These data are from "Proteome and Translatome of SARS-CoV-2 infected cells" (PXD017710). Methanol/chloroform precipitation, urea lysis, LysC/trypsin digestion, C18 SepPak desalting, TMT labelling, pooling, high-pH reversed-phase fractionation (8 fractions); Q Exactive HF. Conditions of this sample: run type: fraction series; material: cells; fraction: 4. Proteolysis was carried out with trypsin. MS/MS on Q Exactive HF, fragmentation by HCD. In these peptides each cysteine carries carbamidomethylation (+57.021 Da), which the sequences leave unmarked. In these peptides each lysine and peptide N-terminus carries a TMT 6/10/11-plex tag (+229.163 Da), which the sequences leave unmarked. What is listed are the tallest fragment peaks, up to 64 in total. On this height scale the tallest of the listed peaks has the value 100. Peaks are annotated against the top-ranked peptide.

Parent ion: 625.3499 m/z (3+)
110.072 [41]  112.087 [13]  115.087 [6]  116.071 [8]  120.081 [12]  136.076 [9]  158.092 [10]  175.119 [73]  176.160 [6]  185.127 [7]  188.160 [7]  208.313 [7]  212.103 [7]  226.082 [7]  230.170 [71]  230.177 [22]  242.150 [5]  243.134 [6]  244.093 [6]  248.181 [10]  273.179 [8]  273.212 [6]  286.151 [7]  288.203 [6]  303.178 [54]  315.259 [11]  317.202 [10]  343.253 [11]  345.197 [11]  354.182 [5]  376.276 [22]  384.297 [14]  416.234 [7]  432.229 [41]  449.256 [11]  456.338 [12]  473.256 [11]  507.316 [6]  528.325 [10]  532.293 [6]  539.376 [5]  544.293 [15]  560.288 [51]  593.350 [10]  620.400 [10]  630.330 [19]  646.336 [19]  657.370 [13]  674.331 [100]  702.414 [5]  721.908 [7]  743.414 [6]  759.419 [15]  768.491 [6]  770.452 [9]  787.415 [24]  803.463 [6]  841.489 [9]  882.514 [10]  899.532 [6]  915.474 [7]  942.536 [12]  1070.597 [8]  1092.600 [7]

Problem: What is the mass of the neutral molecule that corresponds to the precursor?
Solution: 1873.028 Da, from (m/z − 1.00728) × 3.

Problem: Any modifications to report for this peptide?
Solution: No reportable modification.

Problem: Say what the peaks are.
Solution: 175.12: y1 +R; 273.18: y4²⁺ +LTR; 721.91: y12²⁺; 317.20: b1 +S; 432.23: b2 +D; 560.29: b3 +Q; 674.33: b4 +N; 787.42: b5 +L; 915.47: b6 +Q; 158.09: y1-NH3; 528.33: y4-NH3; 657.37: y5-NH3; 770.45: y6-NH3; 841.49: y7-NH3; 942.54: y8-NH3; 1070.60: y9-NH3; 532.29: a3; 646.34: a4; 759.42: a5; 185.13: int(AL); 242.15: int(LQ); 243.13: int(LE); 244.09: int(DQ); 112.09: R-NH3 immonium; 230.17: whole tag

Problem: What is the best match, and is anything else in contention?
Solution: SDQNLQTALELTRR - almost certain

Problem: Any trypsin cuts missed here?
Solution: Yes; the enzyme missed 1, after R13.

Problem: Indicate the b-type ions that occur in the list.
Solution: b1, b2, b3, b4, b5 and b6.

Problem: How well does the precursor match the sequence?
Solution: Against the calculated m/z of 625.3480, the error is +3.1 ppm.

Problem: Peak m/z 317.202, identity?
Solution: Peak at m/z 317.202, assigned b1: the first residue (S), charge 1+.